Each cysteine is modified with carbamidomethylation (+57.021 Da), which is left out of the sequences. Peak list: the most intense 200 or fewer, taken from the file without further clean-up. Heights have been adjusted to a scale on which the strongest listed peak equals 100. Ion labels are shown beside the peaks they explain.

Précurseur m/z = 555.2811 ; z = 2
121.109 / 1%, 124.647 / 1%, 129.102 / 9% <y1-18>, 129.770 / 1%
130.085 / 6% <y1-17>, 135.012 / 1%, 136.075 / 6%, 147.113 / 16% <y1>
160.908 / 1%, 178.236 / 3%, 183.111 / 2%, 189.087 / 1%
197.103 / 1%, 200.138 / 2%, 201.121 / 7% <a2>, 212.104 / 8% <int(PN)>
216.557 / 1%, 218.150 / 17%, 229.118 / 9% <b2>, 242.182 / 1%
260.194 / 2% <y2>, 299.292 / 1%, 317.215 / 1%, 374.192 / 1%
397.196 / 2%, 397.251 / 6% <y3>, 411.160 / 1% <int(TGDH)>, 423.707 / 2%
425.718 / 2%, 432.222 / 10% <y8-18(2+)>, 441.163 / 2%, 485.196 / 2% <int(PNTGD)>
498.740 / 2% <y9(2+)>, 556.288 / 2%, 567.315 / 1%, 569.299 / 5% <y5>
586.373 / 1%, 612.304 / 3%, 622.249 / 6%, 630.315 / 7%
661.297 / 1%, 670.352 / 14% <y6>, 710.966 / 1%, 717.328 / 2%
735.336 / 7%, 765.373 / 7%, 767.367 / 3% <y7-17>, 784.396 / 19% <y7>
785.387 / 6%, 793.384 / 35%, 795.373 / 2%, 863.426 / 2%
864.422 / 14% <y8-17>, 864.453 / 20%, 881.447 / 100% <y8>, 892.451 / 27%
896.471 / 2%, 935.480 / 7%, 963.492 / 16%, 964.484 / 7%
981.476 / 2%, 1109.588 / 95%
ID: LDPNTGDHIK (0.99)
Modifications: none
Chemical formula: C47H76N14O17
Share of listed intensity explained: 43%
Bond coverage: 8 of 9
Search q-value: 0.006
Neutral mass: 1108.548 Da
Residues whose order the peaks leave open: G6-D7

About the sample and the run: Organisms in this study: Spodoptera frugiperda and Trichoplusia ni. Sample details: strain: High Five; material: cells; extract: tryptic peptides, high pH reversed-phase prefractionated; method: MaxQuant Andromeda peak list, HCD FTMS. Peptides were produced with trypsin as the protease. Where isotope peaks gave a fragment's charge, it was converted to its singly charged m/z.